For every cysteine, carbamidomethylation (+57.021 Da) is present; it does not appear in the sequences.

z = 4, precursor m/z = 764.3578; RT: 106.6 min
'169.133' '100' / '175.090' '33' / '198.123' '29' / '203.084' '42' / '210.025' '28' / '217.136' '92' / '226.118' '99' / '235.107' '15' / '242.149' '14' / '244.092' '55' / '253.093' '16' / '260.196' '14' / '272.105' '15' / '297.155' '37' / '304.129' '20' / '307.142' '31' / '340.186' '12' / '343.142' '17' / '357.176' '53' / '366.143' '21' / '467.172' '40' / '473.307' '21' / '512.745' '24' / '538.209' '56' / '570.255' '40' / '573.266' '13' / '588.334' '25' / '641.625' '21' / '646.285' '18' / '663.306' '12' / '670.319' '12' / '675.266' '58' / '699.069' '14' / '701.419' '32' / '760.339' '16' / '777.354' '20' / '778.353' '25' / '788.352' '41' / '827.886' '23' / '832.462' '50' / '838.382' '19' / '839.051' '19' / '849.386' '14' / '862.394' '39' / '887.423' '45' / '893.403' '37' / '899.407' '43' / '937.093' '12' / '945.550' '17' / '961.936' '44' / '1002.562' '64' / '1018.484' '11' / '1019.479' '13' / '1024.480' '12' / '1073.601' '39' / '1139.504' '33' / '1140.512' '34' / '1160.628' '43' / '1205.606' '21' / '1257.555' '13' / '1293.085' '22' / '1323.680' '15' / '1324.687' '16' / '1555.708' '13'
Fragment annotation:
mz,ion
217.136,a2
297.155,internal PQA
307.142,y2
357.176,internal DQL
467.172,y3
538.209,y4
570.255,y9++
641.625,y16+++
646.285,internal PQASFD
670.319,y11++
675.266,y5
760.339,y19+++
778.353,y13++
788.352,y6
827.886,y14++
838.382,y21+++
849.386,b15-NH3++
887.423,y7
893.403,y15++
899.407,b16-H2O++
937.093,y24+++
961.936,y16++
1139.504,y9
1140.512,y9 13C
1555.708,y13
Interpretation: IMPQASFDQLHMVSETVHDVLHACCK as its M+1 isotope (55%) / IMPQASFDQ(deam)LHMVSETVHDVLHACCK (35%) / another sequence or form (10%)
Neutral mass: 3053.402 Da (M+1 peak)

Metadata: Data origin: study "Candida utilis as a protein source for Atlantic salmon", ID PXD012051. The sample material stems from Salmo salar. Plasma diluted to 40 µg protein, in-solution trypsin digestion, ZipTip C18 cleanup; nanoLC on 50 cm Acclaim PepMap C18 coupled to Q Exactive, DDA top-10 HCD, label-free MS1 quantification with MaxQuant. Sample conditions: material: blood plasma. Proteins were proteolysed with trypsin. Recorded on Q Exactive.